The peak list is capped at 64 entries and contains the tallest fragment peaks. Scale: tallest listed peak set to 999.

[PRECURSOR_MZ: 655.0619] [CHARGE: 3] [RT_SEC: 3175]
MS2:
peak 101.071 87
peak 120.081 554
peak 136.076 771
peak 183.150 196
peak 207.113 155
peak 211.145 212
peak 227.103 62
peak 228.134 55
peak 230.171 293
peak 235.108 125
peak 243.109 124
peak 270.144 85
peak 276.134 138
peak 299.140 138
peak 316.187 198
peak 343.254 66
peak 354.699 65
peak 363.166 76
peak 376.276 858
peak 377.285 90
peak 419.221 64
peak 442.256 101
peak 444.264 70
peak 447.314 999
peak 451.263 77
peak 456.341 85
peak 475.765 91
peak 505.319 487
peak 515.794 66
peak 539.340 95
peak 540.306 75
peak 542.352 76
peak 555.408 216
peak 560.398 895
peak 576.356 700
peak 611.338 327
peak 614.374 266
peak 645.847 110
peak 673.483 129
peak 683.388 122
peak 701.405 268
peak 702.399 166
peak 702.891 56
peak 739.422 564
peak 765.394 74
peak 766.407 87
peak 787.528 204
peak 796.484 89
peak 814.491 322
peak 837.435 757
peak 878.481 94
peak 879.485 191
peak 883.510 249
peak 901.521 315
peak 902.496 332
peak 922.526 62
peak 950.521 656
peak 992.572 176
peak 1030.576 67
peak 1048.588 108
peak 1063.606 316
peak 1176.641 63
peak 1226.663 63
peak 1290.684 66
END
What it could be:
  [TMT6plex]-VDGISISFQNLLAK[TMT6plex], 99%
PTMs: a TMT 6/10/11-plex tag on the N-terminus and a TMT 6/10/11-plex tag on K14 | Calculated monoisotopic mass: 1962.1556 Da | Intensity explained: 41% | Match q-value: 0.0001 | Protein match: AP-3 complex subunit delta-1 (Ap3d1, F7F0K5) | Location: 1125-1138 | Stretches of unproven order: V1-D2, G3-I4
Annotated peaks: 447.314 is y2+ | 560.398 is y3+ | 376.276 is y1+ | 120.081 is immonium F | 814.491 is b6+ | 901.521 is b7+ | 230.171 is intact tag | 701.405 is b5+ | 614.374 is b4+ | 883.510 is b7-H2O+ | 787.528 is y5+ | 673.483 is y4+ | 683.388 is b5-H2O+ | 1048.588 is b8+ | 796.484 is b6-H2O+ | 101.071 is immonium Q | 363.166 is int(SFQ) | 444.264 is b2+ | 1030.576 is b8-H2O+ | 1290.684 is b10+ | 1176.641 is b9+

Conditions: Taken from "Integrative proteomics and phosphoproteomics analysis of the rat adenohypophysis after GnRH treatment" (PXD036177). Material from Rattus norvegicus was analysed. The sample: material: adenohypophysis; multiplexed conditions: negative control and GnRH (gonadorelin) treated. Enzyme used for proteolysis: trypsin. The instrument was Q Exactive HF, and the fragmentation method was HCD.